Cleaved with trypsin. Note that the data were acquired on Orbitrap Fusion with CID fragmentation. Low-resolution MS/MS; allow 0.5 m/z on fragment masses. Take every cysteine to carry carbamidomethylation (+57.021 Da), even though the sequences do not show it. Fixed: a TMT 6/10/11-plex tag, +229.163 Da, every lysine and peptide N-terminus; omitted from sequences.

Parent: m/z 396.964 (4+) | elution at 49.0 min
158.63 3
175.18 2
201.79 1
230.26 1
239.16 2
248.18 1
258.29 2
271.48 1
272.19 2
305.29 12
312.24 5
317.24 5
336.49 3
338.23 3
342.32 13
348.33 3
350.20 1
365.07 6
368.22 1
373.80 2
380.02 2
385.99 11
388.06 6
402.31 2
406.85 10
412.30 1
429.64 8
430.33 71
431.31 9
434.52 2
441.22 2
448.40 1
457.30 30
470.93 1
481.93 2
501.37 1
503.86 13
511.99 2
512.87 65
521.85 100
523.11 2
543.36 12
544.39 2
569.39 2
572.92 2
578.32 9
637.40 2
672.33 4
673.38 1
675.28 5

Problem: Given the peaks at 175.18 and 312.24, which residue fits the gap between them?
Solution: Gap of 137.06 observed, consistent with residue mass 137.06 for histidine (H).

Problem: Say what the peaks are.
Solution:
175.18,y1
305.29,y7^3
312.24,y2
317.24,b1
338.23,y5^2
385.99,y9^3
402.31,a2
406.85,y6^2
430.33,b2
431.31,b2 M+1
457.30,y7^2
512.87,y8-18^2
521.85,y8^2
543.36,b3
544.39,b3 M+1
569.39,y9-18^2
578.32,y9^2
672.33,b4
673.38,b4 M+1
675.28,y5

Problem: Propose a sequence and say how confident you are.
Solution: SLIETHYAEHR (0.99)

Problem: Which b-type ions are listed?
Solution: b1, b2, b3 and b4.

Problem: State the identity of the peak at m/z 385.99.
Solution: The identity of the m/z 385.99 peak is y9^3: the last 9 residues (IETHYAEHR), charge 3+.